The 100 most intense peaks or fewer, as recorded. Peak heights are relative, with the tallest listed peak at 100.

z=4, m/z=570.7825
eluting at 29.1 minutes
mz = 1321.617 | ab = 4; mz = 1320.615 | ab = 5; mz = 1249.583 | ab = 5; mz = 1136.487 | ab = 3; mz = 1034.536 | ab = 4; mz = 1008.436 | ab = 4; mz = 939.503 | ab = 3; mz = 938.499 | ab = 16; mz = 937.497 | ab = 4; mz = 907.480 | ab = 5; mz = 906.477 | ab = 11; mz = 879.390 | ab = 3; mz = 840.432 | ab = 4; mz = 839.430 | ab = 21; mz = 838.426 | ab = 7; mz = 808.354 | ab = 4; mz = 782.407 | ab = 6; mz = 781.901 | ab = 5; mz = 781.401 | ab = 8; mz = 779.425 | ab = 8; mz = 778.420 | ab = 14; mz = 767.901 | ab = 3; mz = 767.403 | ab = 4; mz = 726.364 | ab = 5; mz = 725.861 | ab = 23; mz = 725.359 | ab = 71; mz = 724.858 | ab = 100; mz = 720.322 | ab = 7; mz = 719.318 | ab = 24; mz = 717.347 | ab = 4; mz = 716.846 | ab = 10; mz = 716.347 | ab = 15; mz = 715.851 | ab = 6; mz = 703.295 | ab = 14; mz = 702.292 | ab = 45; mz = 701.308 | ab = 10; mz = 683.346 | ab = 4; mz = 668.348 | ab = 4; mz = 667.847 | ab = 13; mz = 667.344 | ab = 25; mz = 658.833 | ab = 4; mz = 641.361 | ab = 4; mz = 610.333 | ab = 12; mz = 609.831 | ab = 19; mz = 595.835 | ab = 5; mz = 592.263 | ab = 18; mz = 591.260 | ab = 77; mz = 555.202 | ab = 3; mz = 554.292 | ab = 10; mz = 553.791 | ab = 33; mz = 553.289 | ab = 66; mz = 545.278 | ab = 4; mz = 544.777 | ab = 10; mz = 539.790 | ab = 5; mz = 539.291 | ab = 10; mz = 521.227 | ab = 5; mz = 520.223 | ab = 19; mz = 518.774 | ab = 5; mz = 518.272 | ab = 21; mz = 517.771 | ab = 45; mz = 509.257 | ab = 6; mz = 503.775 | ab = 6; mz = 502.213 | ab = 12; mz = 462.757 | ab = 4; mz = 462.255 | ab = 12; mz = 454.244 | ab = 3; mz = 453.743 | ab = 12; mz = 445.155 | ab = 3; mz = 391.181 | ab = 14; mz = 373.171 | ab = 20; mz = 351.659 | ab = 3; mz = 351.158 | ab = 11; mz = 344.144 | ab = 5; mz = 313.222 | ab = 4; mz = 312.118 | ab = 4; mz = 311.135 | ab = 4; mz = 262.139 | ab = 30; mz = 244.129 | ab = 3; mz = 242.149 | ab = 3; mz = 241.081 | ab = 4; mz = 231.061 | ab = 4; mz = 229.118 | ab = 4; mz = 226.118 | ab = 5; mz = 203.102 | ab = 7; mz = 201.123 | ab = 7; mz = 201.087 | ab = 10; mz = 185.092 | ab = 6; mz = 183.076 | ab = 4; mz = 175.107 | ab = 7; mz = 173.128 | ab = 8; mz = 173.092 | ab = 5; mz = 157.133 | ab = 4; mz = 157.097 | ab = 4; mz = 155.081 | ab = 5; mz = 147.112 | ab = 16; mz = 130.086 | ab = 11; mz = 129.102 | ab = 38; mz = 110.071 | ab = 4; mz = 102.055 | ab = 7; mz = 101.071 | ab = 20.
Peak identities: imm. Q = 101.071; imm. E = 102.055; imm. H = 110.071; y1-18 = 129.102; y1-17 = 130.086; y1 = 147.112; int. EA-28 = 173.092; int. EA-18 = 183.076; int. EA = 201.087; int. LD-28 = 201.123; int. LD = 229.118; int. DD = 231.061; int. LQ = 242.149; y2-18 = 244.129; y2 = 262.139; b3 = 313.222; int. LDD = 344.144; y6-18^2 = 351.158; y6-18^2+i = 351.659; y3-18 = 373.171; y3 = 391.181; int. AEED = 445.155; b8^2 = 453.743; b8^2+i = 454.244; y4-18 = 502.213; b9-17^2 = 509.257; b9^2 = 517.771; b9^2+i = 518.272; b9^2+2i = 518.774; y4 = 520.223; y4+i = 521.227; b10-17^2 = 544.777; b10-17^2+i = 545.278; b10^2 = 553.289; b10^2+i = 553.791; b10^2+2i = 554.292; y5 = 591.260; y5+i = 592.263; b11^2 = 609.831; b11^2+i = 610.333; b6 = 641.361; b12-17^2 = 658.833; b12^2 = 667.344; b12^2+i = 667.847; b12^2+2i = 668.348; y6-18 = 701.308; y6-17 = 702.292; y6-17+i = 703.295; b13-18^2 = 715.851; b13-17^2 = 716.347; b13-17^2+i = 716.846; b13-17^2+2i = 717.347; y6 = 719.318; y6+i = 720.322; b13^2 = 724.858; b13^2+i = 725.359; b13^2+2i = 725.861; b13^2+3i = 726.364; b7 = 778.420; b7+i = 779.425; b14^2 = 781.401; b14^2+i = 781.901; b14^2+2i = 782.407; b8 = 906.477; b8+i = 907.480; b9 = 1034.536
First choice: KALQEAHQQALDDLQAEEDK [almost certain]
Calculated mass: 2279.1030 Da
Precursor mass error: -0.9 ppm
Intensity explained: 84%
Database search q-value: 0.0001
Residues whose order the peaks leave open: K1-L3, Q4-A6

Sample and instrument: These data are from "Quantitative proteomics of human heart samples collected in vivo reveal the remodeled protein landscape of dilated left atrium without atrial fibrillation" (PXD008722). The origin of the sample is Homo sapiens. Deep label-free proteomics of cardiac biopsies taken during mitral valve surgery from patients with mitral valve regurgitation and dilated left atrium but no atrial fibrillation, comparing right atrium, left atrium and left ventricle. These runs cover only right atrial biopsies from three individuals, each pre-fractionated into 12 high-pH fractions. Protease: trypsin. Peptides were fragmented with HCD and the spectra were recorded on Q Exactive.